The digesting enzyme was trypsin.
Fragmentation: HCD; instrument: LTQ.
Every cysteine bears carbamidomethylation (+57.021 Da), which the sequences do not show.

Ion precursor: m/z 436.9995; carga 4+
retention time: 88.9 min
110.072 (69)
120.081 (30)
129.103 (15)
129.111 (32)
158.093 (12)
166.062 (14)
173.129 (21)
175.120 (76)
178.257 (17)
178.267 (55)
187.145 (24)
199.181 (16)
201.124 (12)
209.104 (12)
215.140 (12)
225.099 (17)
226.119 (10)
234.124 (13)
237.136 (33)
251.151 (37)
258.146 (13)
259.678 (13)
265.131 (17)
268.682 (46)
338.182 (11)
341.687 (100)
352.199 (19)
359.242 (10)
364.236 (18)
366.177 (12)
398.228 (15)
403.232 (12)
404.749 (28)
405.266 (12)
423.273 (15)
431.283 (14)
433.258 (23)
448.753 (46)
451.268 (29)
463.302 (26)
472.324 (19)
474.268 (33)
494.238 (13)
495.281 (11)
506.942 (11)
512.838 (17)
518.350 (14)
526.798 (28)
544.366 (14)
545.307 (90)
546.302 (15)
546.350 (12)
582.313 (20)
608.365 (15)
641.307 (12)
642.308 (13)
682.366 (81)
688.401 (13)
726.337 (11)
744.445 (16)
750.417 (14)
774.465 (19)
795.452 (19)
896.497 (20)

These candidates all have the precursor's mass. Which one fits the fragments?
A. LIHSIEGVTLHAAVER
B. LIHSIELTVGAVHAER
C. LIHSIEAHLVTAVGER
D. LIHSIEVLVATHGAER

Option A.

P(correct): 99%
Ions assigned:
* 110.072 = imm(H)
* 158.093 = y1-NH3
* 173.129 = int SI-CO
* 175.120 = y1
* 187.145 = int TL-CO
* 199.181 = a2
* 201.124 = int SI
* 209.104 = int HA
* 215.140 = int TL
* 225.099 = int HS
* 251.151 = int IH
* 258.146 = int GVT
* 338.182 = int IHS
* 341.687 = y6++
* 352.199 = int TLH
* 364.236 = b3
* 398.228 = y7++
* 403.232 = y3
* 423.273 = a4
* 433.258 = b4-H2O
* 448.753 = y8++
* 451.268 = b4
* 474.268 = y4
* 506.942 = y14+++
* 526.798 = y10++
* 545.307 = y5
* 582.313 = y11-H2O++
* 682.366 = y6
* 750.417 = b7
* 795.452 = y7
* 896.497 = y8